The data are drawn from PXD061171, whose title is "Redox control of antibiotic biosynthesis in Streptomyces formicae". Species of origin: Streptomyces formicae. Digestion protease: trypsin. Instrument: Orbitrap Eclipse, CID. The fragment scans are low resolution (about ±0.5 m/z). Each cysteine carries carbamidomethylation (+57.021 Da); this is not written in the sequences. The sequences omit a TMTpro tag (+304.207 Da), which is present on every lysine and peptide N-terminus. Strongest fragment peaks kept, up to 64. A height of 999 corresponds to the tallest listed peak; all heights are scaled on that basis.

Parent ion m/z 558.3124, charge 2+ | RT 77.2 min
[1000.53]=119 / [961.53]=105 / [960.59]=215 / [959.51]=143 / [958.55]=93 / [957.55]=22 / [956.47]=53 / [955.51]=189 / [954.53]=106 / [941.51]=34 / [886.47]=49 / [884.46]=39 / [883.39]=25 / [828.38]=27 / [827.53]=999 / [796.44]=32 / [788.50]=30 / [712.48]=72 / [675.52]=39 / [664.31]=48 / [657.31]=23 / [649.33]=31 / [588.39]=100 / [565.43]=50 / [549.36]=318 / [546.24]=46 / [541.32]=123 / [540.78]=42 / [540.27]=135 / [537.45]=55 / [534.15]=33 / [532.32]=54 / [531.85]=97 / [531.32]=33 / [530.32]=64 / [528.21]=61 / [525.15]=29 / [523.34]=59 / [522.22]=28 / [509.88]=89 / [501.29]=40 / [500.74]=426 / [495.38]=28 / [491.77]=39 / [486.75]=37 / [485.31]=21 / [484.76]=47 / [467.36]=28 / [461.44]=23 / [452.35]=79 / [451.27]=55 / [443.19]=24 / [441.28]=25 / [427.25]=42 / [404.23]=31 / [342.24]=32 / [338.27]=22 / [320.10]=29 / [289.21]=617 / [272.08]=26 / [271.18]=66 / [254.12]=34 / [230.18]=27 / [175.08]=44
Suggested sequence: FLFDGGR
How sure: very strong
Also possible: none in contention
Modifications: only the fixed ones
Elemental formula: C46[13C]7H79N11[15N]2O13
Calculated mass: 1114.6096 Da
Error: +0.6 ppm
Intensity explained: 43%
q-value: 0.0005
Order not shown by the fragments: none
Ions assigned:
| m/z | ion |
|---|---|
| 175.08 | y1 |
| 289.21 | y3 |
| 404.23 | y4 |
| 664.31 | y6 |
| 452.35 | b1 |
| 565.43 | b2 |
| 712.48 | b3 |
| 827.53 | b4 |
| 884.46 | b5 |
| 941.51 | b6 |
| 271.18 | y3-H2O |
| 537.45 | a2 |
| 549.36 | parent-H2O++ |
| 828.38 | b4 13C |